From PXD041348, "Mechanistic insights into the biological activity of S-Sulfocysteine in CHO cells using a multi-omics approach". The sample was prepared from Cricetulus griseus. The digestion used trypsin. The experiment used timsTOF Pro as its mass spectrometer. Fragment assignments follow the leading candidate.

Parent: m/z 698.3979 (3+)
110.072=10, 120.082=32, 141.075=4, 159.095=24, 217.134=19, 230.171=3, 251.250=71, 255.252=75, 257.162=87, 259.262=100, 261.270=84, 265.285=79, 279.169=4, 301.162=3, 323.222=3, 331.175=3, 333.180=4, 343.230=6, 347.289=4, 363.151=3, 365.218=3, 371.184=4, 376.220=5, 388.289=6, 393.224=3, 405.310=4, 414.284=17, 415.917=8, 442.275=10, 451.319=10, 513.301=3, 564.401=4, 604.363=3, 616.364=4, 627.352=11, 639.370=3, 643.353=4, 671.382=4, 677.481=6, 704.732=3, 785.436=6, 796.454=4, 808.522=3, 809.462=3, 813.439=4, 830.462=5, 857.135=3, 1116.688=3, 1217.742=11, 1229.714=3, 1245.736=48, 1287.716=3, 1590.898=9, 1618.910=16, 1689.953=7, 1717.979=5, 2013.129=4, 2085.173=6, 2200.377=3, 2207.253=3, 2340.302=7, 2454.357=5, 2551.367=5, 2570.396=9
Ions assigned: b(2)^2 = 257.162, b(5) = 1245.736, imm. F = 120.082, a(1) = 414.284, b(8) = 1618.910, a(5) = 1217.742, b(3) = 627.352, imm. H = 110.072, b(1) = 442.275, a(8) = 1590.898, a(4) = 785.436, b(9) = 1717.979, y(3) = 376.220, b(4) = 813.439, y(2) = 279.169, b(2) = 513.301
Likeliest peptide: (tmtpro)-HANWK(tmtpro)PFEVPFL
Est. probability: 0.99
Modified residues: a TMTpro tag on the N-terminus and a TMTpro tag on K5; Calculated mass: 2092.1755 Da; Share of listed intensity explained: 31%; Bond coverage: 8 of 11; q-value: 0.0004; Measured neutral mass: 2092.172 Da; Order not shown by the fragments: P6-E8, F11-L12